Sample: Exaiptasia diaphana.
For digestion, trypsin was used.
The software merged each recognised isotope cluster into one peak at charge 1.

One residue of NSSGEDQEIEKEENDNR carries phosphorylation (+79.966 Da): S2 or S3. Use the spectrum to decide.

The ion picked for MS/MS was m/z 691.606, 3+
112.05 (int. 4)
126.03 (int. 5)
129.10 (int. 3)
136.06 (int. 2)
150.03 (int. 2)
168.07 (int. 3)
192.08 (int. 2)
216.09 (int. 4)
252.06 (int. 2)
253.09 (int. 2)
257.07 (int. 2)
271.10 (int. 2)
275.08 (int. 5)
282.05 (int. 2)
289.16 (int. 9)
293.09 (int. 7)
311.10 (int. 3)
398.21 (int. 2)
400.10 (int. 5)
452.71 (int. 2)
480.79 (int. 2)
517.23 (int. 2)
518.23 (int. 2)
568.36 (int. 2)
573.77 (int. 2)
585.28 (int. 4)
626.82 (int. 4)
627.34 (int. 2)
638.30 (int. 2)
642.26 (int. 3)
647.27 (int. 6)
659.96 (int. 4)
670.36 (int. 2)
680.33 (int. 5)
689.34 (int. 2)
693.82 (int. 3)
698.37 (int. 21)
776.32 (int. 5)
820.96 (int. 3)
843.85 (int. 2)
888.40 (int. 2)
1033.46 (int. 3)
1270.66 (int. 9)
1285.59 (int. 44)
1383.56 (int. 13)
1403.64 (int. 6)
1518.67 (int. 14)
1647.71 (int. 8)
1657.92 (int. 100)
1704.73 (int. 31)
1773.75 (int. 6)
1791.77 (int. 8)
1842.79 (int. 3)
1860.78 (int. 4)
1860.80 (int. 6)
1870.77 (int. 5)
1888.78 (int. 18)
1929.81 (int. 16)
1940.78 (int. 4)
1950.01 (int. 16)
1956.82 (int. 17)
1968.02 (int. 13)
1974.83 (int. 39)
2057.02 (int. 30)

For b2 at 282.05 and y15 at 1791.77, S2 gives a match and placement on S3 gives none. S2 bears the modification, and the peptide is NS[Phospho]SGEDQEIEKEENDNR.

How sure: 0.85
Runners-up: NSS[Phospho]GEDQEIEKEENDNR	0.15
Marked peaks, taking the likeliest candidate: y2 = 289.16 | y4 = 518.23 | y5 = 647.27 | y6 = 776.32 | y7²⁺ = 452.71 | y8 = 1033.46 | y8²⁺ = 517.23 | y9²⁺ = 573.77 | y10²⁺ = 638.30 | y11 = 1403.64 | y12 = 1518.67 | y13 = 1647.71 | y14 = 1704.73 | y15 = 1791.77 | b2 = 282.05 | y15-H2O = 1773.75 | y16-H3PO4 = 1860.78 | b3-H3PO4 = 271.10 | b15-H3PO4²⁺ = 843.85